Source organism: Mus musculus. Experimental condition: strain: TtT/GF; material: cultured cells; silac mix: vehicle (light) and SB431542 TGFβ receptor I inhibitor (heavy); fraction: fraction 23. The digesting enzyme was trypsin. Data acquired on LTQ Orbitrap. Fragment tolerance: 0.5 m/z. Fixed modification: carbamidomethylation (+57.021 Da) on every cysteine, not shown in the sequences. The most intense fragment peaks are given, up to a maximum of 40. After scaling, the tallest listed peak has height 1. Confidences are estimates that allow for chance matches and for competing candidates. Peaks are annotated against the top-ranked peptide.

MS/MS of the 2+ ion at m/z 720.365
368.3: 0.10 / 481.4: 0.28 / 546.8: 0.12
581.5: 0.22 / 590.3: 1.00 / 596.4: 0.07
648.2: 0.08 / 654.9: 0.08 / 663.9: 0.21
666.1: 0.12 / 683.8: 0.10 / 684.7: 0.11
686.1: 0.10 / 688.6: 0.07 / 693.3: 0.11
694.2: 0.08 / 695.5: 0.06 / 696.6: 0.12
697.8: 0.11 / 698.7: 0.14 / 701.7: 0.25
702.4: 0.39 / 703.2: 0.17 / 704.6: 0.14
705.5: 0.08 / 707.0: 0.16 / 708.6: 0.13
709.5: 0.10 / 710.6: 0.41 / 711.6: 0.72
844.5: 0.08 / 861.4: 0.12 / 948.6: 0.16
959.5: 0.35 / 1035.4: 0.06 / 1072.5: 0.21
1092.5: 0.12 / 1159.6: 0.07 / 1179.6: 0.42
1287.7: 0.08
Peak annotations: {"y3 +SQK[+6.0201]": 368.3, "y4 +L": 481.4, "y5 +D": 596.4, "y7 +HQ": 861.4, "y8 +S": 948.6, "y9 +S": 1035.4, "y10 +G": 1092.5, "y10++": 546.8, "y11 +S": 1179.6, "y11++": 590.3, "y12++ +F": 663.9, "b9": 959.5, "b10 +L": 1072.5, "b11 +S": 1159.6, "b12 +Q": 1287.7, "y11-H2O++": 581.5, "y12-H2O++": 654.9, "parent-H2O++": 711.6}
Likeliest peptide: IFSGSSHQDLSQK[+6.0201]
ID confidence: 50%
Close rivals: LFSGSSHQDLSQK[+6.0201] [50%]
I/L variants: identical fragment masses.
Precursor neutral mass: 1438.715 Da